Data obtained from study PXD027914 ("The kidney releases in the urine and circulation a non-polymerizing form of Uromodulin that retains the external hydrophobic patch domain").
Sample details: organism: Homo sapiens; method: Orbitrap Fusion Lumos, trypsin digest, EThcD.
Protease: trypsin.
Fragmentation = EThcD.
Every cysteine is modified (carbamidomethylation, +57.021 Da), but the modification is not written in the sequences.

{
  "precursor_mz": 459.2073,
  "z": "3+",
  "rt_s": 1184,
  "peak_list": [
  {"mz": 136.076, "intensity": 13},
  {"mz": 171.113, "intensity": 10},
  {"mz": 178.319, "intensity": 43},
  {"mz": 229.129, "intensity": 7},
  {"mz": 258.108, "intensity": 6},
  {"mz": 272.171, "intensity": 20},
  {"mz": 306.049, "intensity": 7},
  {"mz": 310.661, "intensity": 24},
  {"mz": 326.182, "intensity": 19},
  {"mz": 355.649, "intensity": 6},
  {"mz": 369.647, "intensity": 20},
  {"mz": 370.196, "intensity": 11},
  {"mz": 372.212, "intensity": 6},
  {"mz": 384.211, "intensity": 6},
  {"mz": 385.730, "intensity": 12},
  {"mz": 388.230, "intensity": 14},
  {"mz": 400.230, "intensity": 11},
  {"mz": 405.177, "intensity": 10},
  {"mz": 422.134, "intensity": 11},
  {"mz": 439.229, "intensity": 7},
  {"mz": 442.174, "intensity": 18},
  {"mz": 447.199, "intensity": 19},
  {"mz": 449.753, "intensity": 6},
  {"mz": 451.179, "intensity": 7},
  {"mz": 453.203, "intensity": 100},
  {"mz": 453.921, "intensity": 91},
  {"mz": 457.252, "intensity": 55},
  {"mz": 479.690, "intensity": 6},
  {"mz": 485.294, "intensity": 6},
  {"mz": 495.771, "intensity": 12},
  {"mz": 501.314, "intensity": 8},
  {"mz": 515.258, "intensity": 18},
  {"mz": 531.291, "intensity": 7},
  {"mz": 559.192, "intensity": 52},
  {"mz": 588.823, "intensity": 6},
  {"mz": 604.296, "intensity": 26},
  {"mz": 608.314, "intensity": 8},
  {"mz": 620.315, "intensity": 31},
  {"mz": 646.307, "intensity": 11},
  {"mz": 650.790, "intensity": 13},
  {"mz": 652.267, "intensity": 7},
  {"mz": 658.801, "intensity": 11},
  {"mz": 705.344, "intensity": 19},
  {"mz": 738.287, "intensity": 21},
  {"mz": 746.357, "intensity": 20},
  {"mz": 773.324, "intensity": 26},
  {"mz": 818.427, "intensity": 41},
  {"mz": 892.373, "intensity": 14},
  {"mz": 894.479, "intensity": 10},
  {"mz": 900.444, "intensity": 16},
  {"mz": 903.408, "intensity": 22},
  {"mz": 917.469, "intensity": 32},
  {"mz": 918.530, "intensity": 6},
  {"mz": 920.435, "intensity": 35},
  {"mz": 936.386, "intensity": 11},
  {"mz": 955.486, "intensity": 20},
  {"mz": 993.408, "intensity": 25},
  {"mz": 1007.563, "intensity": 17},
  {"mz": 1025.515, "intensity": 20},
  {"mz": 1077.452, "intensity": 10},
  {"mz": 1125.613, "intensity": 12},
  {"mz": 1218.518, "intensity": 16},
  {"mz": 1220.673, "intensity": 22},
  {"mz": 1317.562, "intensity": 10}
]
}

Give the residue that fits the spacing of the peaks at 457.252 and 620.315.
Gap: 163.063 | Match: tyrosine (Y) | Residue mass: 163.063

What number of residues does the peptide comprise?
A total of 11 residues.

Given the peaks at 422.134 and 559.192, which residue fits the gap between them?
The gap is 137.058, which matches histidine (H), residue mass 137.059.

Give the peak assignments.
y_2 +PR: 272.171
y_3 +Q: 400.230
y_4 +G: 457.252
y_4++: 229.129
y_5 +Y: 620.315
y_5++: 310.661
z_3 +QPR: 384.211
z_5 +YG: 604.296
z_6 +T: 705.344
z_7 +L: 818.427
z_8 +H: 955.486
c_3 +EDC: 422.134
c_4 +H: 559.192
c_6 +LT: 773.324
c_7 +Y: 936.386
c_8 +G: 993.408
c_10 +QP: 1218.518
b_6-H2O: 738.287
b_6-H2O++: 369.647
b_7-H2O++: 451.179
b_8-H2O++: 479.690
parent-H2O+++: 453.203
int(HLTY): 515.258
imm Y: 136.076

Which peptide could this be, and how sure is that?
EDCHLTYGQPR
Match confidence: 0.99

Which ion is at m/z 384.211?
Ion z_3 is the peak at m/z 384.211: the last 3 residues (QPR), charge 1+.

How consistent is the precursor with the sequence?
m/z calculated: 459.2068. Resulting error: +1.0 ppm.

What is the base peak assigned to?
Peak at m/z 453.203, assigned parent-H2O+++: the whole peptide after loss of water.

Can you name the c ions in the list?
c3, c4, c6, c7, c8 and c10.